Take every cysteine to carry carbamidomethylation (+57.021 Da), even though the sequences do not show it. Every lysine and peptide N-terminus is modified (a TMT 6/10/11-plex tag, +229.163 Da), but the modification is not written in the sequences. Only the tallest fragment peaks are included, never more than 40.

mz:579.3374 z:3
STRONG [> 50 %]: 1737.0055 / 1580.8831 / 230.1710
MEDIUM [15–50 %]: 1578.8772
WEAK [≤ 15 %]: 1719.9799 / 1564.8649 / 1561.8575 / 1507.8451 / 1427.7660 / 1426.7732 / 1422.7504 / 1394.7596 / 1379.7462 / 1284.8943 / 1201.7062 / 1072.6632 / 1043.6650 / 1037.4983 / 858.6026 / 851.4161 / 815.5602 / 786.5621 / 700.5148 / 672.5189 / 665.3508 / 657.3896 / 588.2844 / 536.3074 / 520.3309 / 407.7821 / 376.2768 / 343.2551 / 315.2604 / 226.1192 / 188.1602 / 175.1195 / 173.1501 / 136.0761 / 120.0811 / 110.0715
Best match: LKNAGEECK
Confidence: probable
Error: -0.2 ppm
Matched intensity: 25%
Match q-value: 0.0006
Protein: FYVE and coiled-coil domain-containing protein 1 (FYCO1, Q9BQS8)
Residues: 1018-1026
Measured neutral mass: 1734.990 Da
Residues whose order the peaks leave open: G5-E6
Explained peaks: 230.1710 is whole tag | 315.2604 is a1 | 343.2551 is b1 | 376.2768 is y1 | 407.7821 is b3(2+) | 536.3074 is y2 | 665.3508 is y3 | 672.5189 is a2 | 700.5148 is b2 | 786.5621 is a3 | 851.4161 is y5

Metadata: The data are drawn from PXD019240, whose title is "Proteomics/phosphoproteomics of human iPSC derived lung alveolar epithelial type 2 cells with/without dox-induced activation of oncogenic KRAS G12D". Sample species: Homo sapiens. Sample details: strain: iPSC line with NKX2-1 GFP and SFTPC tdTomato reporters; material: iPSC-derived alveolar epithelial type 2 cells; genotype: doxycycline-inducible KRAS G12D in AAVS1; extract: whole proteome; tmt mix: doxycycline vs vehicle. Protein digestion was performed with trypsin. Mass spectrometer: Q Exactive HF-X. Fragment peaks have been charge-reduced to 1+ wherever their charge could be determined.